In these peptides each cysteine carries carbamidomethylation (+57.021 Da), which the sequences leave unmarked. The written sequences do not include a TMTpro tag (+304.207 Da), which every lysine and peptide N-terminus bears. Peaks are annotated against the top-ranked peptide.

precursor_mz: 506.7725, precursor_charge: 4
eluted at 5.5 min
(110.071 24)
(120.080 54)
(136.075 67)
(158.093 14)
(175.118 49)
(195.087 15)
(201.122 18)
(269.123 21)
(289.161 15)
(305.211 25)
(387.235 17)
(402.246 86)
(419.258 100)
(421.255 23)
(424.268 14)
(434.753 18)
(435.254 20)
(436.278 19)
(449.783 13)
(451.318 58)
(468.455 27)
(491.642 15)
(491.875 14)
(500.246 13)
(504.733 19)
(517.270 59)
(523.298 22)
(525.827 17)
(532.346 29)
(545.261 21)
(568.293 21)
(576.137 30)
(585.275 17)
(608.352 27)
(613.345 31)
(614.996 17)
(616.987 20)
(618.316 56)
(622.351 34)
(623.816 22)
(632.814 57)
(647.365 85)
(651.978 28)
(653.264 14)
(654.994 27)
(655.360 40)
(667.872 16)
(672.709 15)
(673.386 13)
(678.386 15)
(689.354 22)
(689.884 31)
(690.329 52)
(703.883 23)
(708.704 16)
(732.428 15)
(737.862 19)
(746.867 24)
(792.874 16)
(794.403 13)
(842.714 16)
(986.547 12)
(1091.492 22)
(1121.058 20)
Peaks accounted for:
y1 175.118
y2 289.161
y3 402.246
y4 517.270
y5 618.316
y9++ 568.293
y10++ 632.814
y11++ 689.354
y12++ 746.867
b1 419.258
b2 532.346
b3 647.365
b6++ 523.298
b8++ 622.351
b9++ 703.883
y1-NH3 158.093
y4-NH3 500.246
y10-H2O++ 623.816
y12-H2O++ 737.862
y13-H2O++ 794.403
b8-H2O++ 613.345
imm Y 136.075
cleaved tag 305.211
First choice: NLDIERPTYTN(deam)LNR (95%)
Mods: deamidation on N11
Calculated monoisotopic mass: 2023.0659 Da
Precursor mass error: -2.5 ppm
Matched intensity: 49%
Cleavages seen: 12 of 13
Order not fixed by the main ion series: P7-T8

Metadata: Sampled organism(s): Homo sapiens. Proteins were digested with trypsin. Instrument: Orbitrap Astral; fragmentation: HCD.